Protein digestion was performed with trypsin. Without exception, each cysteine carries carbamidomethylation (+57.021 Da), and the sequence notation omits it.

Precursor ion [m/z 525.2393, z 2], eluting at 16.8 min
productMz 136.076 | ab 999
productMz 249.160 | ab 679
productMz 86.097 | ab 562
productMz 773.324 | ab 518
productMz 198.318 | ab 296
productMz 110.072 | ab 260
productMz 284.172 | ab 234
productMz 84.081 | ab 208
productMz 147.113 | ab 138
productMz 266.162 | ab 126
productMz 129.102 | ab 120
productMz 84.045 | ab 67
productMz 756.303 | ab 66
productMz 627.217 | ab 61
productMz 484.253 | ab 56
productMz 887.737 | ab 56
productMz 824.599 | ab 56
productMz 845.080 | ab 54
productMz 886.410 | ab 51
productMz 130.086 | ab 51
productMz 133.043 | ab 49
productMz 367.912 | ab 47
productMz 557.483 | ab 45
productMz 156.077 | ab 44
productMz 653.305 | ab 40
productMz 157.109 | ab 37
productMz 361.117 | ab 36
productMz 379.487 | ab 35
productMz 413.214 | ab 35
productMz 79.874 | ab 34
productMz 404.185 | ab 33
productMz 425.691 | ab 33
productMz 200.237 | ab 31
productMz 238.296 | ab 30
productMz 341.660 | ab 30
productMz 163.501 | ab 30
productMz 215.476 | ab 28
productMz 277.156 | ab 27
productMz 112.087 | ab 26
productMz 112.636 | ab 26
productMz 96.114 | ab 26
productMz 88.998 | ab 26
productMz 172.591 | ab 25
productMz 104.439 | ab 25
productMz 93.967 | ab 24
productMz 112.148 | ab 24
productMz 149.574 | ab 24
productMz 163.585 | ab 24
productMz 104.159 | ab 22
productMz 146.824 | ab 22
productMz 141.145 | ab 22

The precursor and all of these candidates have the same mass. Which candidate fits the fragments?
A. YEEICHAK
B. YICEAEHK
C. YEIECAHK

Pick B, YICEAEHK. b and y ions matched to peaks: 2 for A, 7 for B and 3 for C.

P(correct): 0.99
Peak annotations:
Y immonium: 136.076
a2: 249.160
L/I immonium: 86.097
y6: 773.324
H immonium: 110.072
y2: 284.172
K-NH3 immonium: 84.081
y1: 147.113
y2-H2O: 266.162
y1-H2O: 129.102
E-H2O immonium: 84.045
y6-NH3: 756.303
y4: 484.253
y7: 886.410
y1-NH3: 130.086
C(cam) immonium: 133.043
internal-CEA: 361.117
y3: 413.214
b2: 277.156